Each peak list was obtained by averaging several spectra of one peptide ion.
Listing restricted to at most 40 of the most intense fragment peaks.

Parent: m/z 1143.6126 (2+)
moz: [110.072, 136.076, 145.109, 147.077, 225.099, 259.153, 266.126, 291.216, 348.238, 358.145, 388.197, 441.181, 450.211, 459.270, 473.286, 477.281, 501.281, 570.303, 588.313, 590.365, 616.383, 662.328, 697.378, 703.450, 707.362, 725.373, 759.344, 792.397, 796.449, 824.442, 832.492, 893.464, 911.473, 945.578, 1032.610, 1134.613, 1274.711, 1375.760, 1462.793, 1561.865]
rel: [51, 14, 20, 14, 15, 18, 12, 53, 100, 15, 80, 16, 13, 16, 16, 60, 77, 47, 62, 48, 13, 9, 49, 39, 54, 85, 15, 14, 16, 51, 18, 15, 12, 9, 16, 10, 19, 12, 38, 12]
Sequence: [iTRAQ4plex]-NEISHVSTGGGASLELLEGK[iTRAQ4plex]
ID confidence: 99%
PTMs: an iTRAQ 4-plex tag on the N-terminus and an iTRAQ 4-plex tag on K20; Taxon: Plasmodium falciparum; Residues whose order the peaks leave open: G9-A12
Peak identities:
110.072: H immonium
145.109: cleaved tag
225.099: int SH
259.153: b1
291.216: y1
348.238: y2
388.197: b2
459.270: y3-H2O
473.286: a3
477.281: y3
501.281: b3
570.303: b4-H2O
588.313: b4
590.365: y4
662.328: b13-H2O^2
697.378: a5
703.450: y5
707.362: b5-H2O
725.373: b5
792.397: b15^2
796.449: a6
824.442: b6
832.492: y6
911.473: b7
945.578: y7
1032.610: y8
1134.613: precursor-H2O^2
1274.711: y12
1375.760: y13
1462.793: y14
1561.865: y15

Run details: Sample source (organism): Plasmodium falciparum. Dissociation method: HCD.